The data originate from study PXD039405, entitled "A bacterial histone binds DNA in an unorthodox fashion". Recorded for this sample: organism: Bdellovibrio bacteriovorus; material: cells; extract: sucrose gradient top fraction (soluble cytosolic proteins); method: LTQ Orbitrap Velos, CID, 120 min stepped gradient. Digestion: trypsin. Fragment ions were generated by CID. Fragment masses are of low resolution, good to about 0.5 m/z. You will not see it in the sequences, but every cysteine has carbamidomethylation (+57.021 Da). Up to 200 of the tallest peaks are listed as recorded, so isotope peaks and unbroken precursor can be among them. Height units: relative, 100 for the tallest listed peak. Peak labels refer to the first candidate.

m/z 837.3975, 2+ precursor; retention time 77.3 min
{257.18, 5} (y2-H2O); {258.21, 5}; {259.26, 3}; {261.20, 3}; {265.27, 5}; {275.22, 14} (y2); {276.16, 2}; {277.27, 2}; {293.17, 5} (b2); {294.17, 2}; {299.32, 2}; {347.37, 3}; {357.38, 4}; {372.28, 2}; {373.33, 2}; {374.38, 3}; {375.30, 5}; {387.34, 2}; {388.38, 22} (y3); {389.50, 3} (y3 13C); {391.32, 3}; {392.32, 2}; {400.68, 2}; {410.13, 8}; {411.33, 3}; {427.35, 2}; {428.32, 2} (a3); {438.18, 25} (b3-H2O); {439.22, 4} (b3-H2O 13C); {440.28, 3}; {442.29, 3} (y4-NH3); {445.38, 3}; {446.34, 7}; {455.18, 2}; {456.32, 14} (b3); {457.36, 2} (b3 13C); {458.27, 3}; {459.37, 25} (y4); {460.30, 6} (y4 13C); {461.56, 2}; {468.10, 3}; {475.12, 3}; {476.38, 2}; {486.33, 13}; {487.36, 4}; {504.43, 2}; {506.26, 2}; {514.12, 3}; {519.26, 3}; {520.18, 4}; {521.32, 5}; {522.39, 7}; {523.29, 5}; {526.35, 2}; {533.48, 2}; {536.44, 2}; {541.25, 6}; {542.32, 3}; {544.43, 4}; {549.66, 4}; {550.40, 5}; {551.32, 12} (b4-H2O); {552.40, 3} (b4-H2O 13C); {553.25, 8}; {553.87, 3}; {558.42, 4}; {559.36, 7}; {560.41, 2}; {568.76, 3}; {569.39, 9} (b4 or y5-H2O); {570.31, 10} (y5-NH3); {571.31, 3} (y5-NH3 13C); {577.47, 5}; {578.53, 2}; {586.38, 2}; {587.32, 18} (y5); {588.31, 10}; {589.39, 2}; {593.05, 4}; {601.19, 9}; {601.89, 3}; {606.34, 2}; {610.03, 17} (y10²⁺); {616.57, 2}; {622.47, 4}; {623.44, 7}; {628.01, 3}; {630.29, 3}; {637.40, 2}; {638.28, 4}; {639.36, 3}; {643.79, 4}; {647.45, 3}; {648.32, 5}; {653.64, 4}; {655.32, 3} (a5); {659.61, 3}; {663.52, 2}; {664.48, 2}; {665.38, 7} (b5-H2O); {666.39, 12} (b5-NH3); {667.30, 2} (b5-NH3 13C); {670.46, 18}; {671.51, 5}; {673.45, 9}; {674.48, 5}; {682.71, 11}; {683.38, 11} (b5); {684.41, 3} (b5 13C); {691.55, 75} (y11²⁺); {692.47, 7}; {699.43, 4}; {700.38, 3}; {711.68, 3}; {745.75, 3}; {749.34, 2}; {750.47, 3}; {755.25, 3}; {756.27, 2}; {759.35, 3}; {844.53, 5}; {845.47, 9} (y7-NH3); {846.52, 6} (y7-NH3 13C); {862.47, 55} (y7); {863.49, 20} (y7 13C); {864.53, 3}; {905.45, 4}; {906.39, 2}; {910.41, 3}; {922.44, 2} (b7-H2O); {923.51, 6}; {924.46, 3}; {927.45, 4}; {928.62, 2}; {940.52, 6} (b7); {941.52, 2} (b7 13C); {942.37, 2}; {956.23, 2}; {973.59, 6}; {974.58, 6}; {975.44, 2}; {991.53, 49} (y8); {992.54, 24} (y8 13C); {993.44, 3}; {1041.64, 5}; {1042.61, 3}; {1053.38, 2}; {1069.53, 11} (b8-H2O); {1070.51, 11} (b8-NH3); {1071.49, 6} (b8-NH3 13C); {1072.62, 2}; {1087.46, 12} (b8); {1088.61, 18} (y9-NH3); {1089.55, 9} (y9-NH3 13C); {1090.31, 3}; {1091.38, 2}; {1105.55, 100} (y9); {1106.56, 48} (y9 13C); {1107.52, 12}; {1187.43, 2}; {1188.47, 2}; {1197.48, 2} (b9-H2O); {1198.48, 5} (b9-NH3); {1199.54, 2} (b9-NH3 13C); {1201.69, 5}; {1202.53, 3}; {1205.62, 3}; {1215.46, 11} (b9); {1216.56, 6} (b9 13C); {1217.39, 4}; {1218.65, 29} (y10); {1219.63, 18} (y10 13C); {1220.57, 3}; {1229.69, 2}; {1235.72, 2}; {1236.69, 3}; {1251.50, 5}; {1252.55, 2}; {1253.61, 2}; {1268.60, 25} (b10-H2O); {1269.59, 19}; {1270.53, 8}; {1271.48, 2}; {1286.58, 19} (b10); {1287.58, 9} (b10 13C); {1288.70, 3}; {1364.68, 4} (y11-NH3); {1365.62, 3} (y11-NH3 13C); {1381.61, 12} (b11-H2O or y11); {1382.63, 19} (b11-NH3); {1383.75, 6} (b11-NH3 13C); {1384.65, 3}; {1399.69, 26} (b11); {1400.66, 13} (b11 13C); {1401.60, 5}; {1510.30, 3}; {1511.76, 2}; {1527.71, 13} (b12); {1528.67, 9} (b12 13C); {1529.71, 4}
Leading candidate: EYYLNEQM[Oxidation]QAIQK 99%
Chemical formula: C73H112N18O25S; Theoretical neutral mass: 1672.7767 Da; Precursor error: +2.3 ppm; Matched intensity: 64%; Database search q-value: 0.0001